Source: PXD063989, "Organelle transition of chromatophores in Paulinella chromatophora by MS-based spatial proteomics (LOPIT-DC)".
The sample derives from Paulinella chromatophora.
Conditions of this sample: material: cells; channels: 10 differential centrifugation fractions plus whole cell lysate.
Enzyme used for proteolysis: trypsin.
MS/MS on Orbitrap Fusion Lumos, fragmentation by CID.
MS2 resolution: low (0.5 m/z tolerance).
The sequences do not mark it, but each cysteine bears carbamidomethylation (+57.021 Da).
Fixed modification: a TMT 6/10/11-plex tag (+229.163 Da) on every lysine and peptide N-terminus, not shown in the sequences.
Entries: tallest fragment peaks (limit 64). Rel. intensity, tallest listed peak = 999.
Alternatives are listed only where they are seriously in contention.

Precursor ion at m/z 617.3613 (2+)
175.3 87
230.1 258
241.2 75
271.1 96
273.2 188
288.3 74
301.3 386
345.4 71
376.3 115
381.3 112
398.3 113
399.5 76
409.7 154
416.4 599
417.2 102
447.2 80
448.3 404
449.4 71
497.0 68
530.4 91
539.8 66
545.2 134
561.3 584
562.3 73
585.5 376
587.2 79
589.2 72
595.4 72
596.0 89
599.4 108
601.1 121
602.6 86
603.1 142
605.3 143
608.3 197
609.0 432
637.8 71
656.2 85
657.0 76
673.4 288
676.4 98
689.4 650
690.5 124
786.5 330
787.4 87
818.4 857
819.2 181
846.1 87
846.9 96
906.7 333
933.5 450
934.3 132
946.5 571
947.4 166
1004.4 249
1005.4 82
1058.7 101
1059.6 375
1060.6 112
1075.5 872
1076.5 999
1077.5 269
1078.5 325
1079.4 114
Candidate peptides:
1) AFLQEQLR | 0.99
Monoisotopic mass: 1232.7080 Da
Precursor mass error: +0.0 ppm
Backbone bonds with an ion: 7 of 7
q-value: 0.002
Neutral mass: 1232.708 Da
Peak assignments: 175.3 is y1+, 273.2 is a1+ or y4++, 288.3 is y2+, 301.3 is b1+, 398.3 is y3-H2O+, 416.4 is y3+, 417.2 is y3+ iso1, 448.3 is b2+, 449.4 is b2+ iso1, 545.2 is y4+, 561.3 is b3+, 562.3 is b3+ iso1, 608.3 is precursor-H2O++, 673.4 is y5+, 689.4 is b4+, 690.5 is b4+ iso1, 786.5 is y6+, 787.4 is y6+ iso1, 818.4 is b5+, 933.5 is y7+, 934.3 is y7+ iso1, 946.5 is b6+, 947.4 is b6+ iso1, 1059.6 is b7+, 1060.6 is b7+ iso1